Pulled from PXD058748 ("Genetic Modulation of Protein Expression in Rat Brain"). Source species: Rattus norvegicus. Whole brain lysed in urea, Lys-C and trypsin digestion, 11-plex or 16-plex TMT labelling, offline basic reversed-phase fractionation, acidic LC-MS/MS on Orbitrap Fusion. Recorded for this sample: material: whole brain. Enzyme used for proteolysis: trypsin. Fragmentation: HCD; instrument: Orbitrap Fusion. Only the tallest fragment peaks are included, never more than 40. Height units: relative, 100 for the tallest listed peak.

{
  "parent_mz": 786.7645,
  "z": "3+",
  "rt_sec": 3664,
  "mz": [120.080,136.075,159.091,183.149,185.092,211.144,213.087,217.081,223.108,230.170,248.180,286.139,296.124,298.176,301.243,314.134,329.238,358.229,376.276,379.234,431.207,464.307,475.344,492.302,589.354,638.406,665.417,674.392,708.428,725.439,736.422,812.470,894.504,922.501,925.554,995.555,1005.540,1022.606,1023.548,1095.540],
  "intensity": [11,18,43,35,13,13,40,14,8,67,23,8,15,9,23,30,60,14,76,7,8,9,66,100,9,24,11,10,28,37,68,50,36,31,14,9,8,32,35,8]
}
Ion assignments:
376.276 → y1
475.344 → y2
638.406 → y3
725.439 → y4
812.470 → y5
925.554 → y6
1022.606 → y7
329.238 → b1
492.302 → b2
589.354 → b3
736.422 → b4
922.501 → b5
1023.548 → b6
1005.540 → b6-H2O
301.243 → a1
464.307 → a2
708.428 → a4
894.504 → a5
995.555 → a6
183.149 → int PL-CO
185.092 → int PD-CO
211.144 → int PL
213.087 → int PD
217.081 → int DT
296.124 → int TPD-H2O
298.176 → int PLS
314.134 → int TPD
431.207 → int PFW
120.080 → F immonium
136.075 → Y immonium
159.091 → W immonium
230.170 → whole tag
Assignment: [TMT6plex]-VYPFWTPDTPLSSYVK[TMT6plex] - very high, 99%
Formula: C109[13C]8H170N20[15N]2O29
Calculated mass: 2357.2713 Da
Precursor error: +0.2 ppm
Intensity explained: 92%
Bond coverage: 13 of 15
Protein match: Tetratricopeptide repeat protein 38 (Ttc38, D4ACL2)
Residues: 211-226
Species: Rattus norvegicus
Observed mass: 2357.272 Da
Order not fixed by the main ion series: P7-T9